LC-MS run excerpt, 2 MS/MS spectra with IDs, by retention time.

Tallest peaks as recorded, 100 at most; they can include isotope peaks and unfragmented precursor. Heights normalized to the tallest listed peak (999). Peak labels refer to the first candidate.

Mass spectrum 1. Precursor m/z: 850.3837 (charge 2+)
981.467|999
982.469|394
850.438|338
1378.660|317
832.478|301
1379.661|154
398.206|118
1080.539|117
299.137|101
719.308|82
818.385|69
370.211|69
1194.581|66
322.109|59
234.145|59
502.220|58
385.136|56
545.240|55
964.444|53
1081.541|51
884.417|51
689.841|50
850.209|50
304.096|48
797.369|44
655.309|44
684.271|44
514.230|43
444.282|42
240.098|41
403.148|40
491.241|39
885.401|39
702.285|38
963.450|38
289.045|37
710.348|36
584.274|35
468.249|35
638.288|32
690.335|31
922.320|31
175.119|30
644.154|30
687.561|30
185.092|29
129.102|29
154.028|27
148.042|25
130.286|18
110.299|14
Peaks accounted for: 234.145 y2 | 468.249 y4 | 710.348 y6 | 797.369 y7 | 884.417 y8 | 981.467 y9 | 491.241 y9++ | 1080.539 y10 | 1194.581 y11 | 1378.660 y13 | 689.841 y13++ | 322.109 b3 | 719.308 b7 | 129.102 y1-H2O | 963.450 y9-H2O | 964.444 y9-NH3 | 304.096 b3-H2O | 655.309 b7-CH4SO | 702.285 b7-NH3 | 818.385 p-CH4SO++ | 185.092 internal PS | 299.137 internal PSN | 398.206 internal PSNV | 514.230 internal PSSNQ | 982.469 y9 isotope | 1081.541 y10 isotope | 1379.661 y13 isotope
Proposed peptide: SSM(ox)PSNVPSSNQSFSK, probability 0.99
Molecular formula: C69H110N20O28S; Calculated monoisotopic mass: 1698.7519 Da; Mass error: +0.5 ppm; Matched intensity: 68%; Organism: Drosophila melanogaster

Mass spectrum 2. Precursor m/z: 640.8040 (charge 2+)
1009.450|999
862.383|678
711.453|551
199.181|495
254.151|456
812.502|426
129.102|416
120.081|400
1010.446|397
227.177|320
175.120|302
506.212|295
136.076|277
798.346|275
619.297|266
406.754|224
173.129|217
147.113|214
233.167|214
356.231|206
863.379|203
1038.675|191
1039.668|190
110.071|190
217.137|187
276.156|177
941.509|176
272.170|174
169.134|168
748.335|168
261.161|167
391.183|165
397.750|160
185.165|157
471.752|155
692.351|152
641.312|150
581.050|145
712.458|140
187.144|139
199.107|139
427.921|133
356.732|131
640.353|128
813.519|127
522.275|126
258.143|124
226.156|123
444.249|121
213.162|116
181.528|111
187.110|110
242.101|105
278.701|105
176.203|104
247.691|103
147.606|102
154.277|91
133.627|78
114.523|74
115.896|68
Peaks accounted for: 147.113 y1 | 276.156 y2 | 391.183 y3 | 506.212 y4 | 619.297 y5 | 748.335 y6 | 862.383 y7 | 1009.450 y8 | 129.102 y1-H2O | 258.143 y2-H2O | 254.151 b3-H2O | 120.081 imm F | 863.379 y7 isotope | 1010.446 y8 isotope
Proposed peptide: GTIFNELDDEK, probability 0.99
Molecular formula: C55H85N13O22; Calculated monoisotopic mass: 1279.5932 Da; Mass error: +0.2 ppm; Matched intensity: 37%

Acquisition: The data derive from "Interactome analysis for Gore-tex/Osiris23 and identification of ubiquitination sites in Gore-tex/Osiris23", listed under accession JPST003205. Organism of origin: Drosophila melanogaster. The sample: strain: Schneider 2 (S2) cells; material: cultured cells; medium: Sf-900II serum-free medium. Digestion enzyme: trypsin.